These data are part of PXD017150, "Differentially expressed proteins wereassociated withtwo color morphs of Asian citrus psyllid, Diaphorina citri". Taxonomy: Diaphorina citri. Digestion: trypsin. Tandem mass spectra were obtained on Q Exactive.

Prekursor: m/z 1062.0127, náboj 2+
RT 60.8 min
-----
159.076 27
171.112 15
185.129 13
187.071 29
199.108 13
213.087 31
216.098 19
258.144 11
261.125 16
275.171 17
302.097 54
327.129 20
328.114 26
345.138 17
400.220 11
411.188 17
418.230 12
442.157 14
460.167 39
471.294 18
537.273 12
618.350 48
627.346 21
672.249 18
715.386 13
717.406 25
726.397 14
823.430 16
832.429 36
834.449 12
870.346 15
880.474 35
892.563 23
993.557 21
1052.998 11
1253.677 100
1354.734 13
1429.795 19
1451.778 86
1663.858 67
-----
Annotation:
m/z 275.171: y2
m/z 418.230: y3
m/z 618.350: y5
m/z 717.406: y6
m/z 880.474: y7
m/z 993.557: y8
m/z 1253.677: y10
m/z 627.346: y10 2+
m/z 1354.734: y11
m/z 1451.778: y12
m/z 726.397: y12 2+
m/z 1663.858: y14
m/z 832.429: y14 2+
m/z 159.076: b2
m/z 216.098: b3
m/z 345.138: b4
m/z 460.167: b5
m/z 672.249: b7
m/z 870.346: b9
m/z 258.144: y2-NH3
m/z 400.220: y3-H2O
m/z 823.430: y14-H2O 2+
m/z 327.129: b4-H2O
m/z 442.157: b5-H2O
m/z 1052.998: parent-H2O 2+
m/z 171.112: int(PT-CO)
m/z 187.071: int(GE)
m/z 199.108: int(PT)
m/z 213.087: int(DP)
m/z 261.125: int(PY)
m/z 302.097: int(GED)
m/z 328.114: int(DPD)
m/z 411.188: int(PDPT)
m/z 537.273: int(PYLY)
Top hit: SAGEDPDPTPYLYVSLE[Methyl]QK
Confidence: highly likely, 90%
Also possible: none
Bonds covered: 13 of 18 | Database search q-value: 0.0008 | Protein: Myosin heavy chain, muscle-like isoform X2 (LOC103524328, A0A3Q0JLG5) | Protein positions: 7-25 | Taxon: Diaphorina citri | Neutral mass: 2122.011 Da